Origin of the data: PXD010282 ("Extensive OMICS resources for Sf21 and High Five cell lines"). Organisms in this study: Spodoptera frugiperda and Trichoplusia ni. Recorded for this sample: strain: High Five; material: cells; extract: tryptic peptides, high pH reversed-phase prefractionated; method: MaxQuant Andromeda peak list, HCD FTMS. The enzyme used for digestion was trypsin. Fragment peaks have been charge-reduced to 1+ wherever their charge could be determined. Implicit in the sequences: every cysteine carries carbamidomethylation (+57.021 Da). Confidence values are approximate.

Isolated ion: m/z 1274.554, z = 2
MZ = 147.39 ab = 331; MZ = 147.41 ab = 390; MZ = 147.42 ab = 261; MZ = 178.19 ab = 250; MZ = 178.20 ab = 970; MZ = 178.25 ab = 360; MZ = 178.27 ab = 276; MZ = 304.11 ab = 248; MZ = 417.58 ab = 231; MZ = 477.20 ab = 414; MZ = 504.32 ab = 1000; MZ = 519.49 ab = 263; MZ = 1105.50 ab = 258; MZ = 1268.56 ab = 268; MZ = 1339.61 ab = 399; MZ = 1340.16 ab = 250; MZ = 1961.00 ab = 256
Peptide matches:
#1 TDSPYTDVENSAYNEDDQPFIK - about even, 60%
#2 other - about even, 40%
Observed mass: 2547.093 Da
Ions assigned:
MZ = 147.39 ab = 331 annotation = unknown; MZ = 147.41 ab = 390 annotation = unknown; MZ = 147.42 ab = 261 annotation = unknown; MZ = 178.19 ab = 250 annotation = unknown; MZ = 178.20 ab = 970 annotation = unknown; MZ = 178.25 ab = 360 annotation = unknown; MZ = 178.27 ab = 276 annotation = unknown; MZ = 304.11 ab = 248 annotation = b3; MZ = 417.58 ab = 231 annotation = unknown; MZ = 477.20 ab = 414 annotation = unknown; MZ = 504.32 ab = 1000 annotation = y4; MZ = 519.49 ab = 263 annotation = unknown; MZ = 1105.50 ab = 258 annotation = y9; MZ = 1268.56 ab = 268 annotation = y10; MZ = 1339.61 ab = 399 annotation = y11; MZ = 1340.16 ab = 250 annotation = unknown; MZ = 1961.00 ab = 256 annotation = unknown